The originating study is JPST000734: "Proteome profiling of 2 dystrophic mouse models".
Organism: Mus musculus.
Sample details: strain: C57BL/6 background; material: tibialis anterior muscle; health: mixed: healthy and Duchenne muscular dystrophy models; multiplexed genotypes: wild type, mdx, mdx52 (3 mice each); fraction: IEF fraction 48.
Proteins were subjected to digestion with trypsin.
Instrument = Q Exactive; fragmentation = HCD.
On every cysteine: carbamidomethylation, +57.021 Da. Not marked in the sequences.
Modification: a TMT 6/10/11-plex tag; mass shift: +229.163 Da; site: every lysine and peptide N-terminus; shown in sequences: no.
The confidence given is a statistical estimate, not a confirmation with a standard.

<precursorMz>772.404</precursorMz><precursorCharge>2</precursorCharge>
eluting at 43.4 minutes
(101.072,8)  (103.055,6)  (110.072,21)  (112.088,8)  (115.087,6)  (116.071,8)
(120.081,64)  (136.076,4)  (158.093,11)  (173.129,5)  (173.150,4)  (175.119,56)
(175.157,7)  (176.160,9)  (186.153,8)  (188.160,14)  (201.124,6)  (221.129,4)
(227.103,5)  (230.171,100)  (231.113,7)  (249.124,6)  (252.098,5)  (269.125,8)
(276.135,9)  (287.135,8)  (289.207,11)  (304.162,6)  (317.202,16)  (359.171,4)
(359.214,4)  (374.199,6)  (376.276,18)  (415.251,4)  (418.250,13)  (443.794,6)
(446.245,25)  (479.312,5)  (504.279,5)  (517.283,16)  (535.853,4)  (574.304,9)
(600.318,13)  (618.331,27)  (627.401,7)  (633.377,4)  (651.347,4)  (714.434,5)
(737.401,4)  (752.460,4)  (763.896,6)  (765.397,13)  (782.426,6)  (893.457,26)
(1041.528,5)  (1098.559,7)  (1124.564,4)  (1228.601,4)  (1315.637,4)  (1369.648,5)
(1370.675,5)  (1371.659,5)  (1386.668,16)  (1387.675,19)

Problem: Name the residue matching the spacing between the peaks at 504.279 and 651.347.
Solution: A gap of 147.068 fits phenylalanine (F), residue mass 147.068.

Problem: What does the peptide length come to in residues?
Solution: Its length is 11 residues.

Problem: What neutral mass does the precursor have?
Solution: The value is 1542.793 Da, the product of (m/z − 1.00728) and 2.

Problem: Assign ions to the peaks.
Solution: y1 +R 175.12; y2 +E 304.16; y4 +TV 504.28; y5 +F 651.35; y9 1098.56; b1 +S 317.20; b2 +E 446.25; b3 +A 517.28; b4 +T 618.33; b5 +F 765.40; b6 +Q 893.46; y1-17 158.09; y2-17 287.14; b4-18 600.32; a1 289.21; a2 418.25; a5 737.40; precursor-17^2 763.90; internal TV-28 173.13; internal TV 201.12; internal TF-28 221.13; internal TF-18 231.11; internal TF 249.12; internal FQ 276.14; imm. Q 101.07; imm. R-17 112.09; imm. F 120.08; cleaved tag 230.17

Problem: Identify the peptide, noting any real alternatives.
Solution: SEATFQFTVER 99%

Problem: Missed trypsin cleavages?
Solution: None present.